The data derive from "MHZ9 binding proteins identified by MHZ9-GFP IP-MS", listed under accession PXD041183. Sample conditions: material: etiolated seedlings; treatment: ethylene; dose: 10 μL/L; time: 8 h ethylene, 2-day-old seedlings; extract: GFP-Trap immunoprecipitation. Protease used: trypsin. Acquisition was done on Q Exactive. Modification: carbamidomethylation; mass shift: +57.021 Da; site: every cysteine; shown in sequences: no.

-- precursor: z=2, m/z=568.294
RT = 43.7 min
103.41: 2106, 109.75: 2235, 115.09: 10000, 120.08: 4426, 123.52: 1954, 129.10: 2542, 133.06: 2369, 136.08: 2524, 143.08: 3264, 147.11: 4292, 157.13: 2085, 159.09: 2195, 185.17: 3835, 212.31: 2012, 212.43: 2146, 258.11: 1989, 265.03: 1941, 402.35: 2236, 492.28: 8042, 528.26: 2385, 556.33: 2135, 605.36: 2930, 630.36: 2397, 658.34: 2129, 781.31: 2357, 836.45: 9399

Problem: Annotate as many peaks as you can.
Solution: 147.11 = y1 +K; 492.28 = y4 +PTF; 605.36 = y5 +I; 143.08 = b2 +AA; 258.11 = b3 +D; 129.10 = y1-H2O; 115.09 = a2; 120.08 = Imm-F

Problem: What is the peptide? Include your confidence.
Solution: AADCIIPTFK
P(correct): 99%

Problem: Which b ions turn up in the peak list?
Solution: b2 and b3.

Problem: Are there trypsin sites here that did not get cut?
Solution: Missed sites: 0.